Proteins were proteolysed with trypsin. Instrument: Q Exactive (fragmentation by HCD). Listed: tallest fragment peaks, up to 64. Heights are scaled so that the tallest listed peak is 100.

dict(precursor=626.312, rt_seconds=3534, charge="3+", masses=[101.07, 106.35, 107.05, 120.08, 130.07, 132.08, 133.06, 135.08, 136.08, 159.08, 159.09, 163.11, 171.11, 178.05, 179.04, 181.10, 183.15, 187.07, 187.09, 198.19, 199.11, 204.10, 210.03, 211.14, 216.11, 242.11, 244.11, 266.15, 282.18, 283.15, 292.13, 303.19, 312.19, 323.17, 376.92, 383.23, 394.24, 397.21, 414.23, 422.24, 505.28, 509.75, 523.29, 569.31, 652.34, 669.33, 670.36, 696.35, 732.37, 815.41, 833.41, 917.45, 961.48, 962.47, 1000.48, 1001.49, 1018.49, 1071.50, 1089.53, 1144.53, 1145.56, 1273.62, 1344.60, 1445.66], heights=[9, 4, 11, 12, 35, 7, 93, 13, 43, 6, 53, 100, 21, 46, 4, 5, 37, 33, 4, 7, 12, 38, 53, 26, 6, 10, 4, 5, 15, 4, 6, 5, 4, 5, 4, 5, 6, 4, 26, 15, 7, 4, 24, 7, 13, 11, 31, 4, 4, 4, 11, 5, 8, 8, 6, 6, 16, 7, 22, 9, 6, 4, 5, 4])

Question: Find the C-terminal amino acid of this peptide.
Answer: N, that is, asparagine.

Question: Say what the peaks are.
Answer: 133.06 y1 +N, 204.10 y2 +A, 414.23 y4 +PI, 199.11 b2 +TP, 523.29 b6, 670.36 b7 +F, 833.41 b8 +Y, 961.48 b9 +Q, 1018.49 b10 +G, 187.07 y2-NH3, 397.21 y4-NH3, 181.10 b2-H2O, 505.28 b6-H2O, 652.34 b7-H2O, 815.41 b8-H2O, 1000.48 b10-H2O, 171.11 a2, 159.08 internal SA, 183.15 internal PI-CO, 211.14 internal PI, 216.11 internal GW-CO, 244.11 internal GW, 266.15 internal PPA, 282.18 internal PIA, 292.13 internal YQ, 312.19 internal TPI, 323.17 internal PPAG, 383.23 internal ATPI, 422.24 internal PPAGV, 569.31 internal PPAGVF, 101.07 Imm-Q, 120.08 Imm-F, 136.08 Imm-Y, 159.09 Imm-W, 1001.49 b10-H2O 13C

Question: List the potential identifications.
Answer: TPPAGVFYQGWSATPIAN, probability 99%

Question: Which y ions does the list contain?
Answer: y1, y2 and y4.